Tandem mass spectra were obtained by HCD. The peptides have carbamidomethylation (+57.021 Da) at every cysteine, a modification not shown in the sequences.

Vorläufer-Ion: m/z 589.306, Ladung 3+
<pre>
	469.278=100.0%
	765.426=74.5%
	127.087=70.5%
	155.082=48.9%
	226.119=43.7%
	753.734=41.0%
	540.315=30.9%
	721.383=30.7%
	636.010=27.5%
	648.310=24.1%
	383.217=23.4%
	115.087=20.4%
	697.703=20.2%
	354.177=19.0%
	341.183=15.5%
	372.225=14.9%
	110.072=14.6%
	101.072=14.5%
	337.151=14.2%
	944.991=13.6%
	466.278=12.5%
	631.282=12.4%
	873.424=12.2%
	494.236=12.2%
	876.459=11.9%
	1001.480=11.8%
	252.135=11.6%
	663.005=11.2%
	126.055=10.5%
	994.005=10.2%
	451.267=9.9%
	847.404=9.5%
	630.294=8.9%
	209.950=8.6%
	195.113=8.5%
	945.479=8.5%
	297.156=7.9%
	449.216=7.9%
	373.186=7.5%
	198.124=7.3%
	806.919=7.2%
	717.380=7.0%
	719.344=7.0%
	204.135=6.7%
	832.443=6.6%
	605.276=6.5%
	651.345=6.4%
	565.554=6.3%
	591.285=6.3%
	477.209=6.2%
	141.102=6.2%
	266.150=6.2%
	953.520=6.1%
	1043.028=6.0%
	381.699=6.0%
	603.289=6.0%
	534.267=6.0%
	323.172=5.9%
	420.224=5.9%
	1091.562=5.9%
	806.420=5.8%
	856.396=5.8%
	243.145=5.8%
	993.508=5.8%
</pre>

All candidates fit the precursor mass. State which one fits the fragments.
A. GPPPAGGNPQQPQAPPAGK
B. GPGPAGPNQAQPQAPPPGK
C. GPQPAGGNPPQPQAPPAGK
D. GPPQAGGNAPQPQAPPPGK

A = GPPPAGGNPQQPQAPPAGK.

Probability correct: 99%
Ion assignments: 204.135 -> y2 +GK; 372.225 -> y4 +PA; 469.278 -> y5 +P; 540.315 -> y6 +A; 765.426 -> y8 +PQ; 383.217 -> y8^2; 806.420 -> y17^2; 155.082 -> b2 +GP; 252.135 -> b3 +P; 420.224 -> b5 +PA; 534.267 -> b7 +GG; 648.310 -> b8 +N; 873.424 -> b10 +PQ; 1001.480 -> b11 +Q; 651.345 -> y7-NH3; 876.459 -> y9-NH3; 630.294 -> b8-H2O; 631.282 -> b8-NH3; 856.396 -> b10-NH3; 127.087 -> a2; 195.113 -> PP internal; 198.124 -> PQ-CO internal; 226.119 -> PQ internal; 266.150 -> PPA internal; 297.156 -> PQA internal; 323.172 -> PPAG internal; 354.177 -> PQQ internal; 494.236 -> PPAGGN internal; 101.072 -> Imm-Q; 806.919 -> y17^2 M+1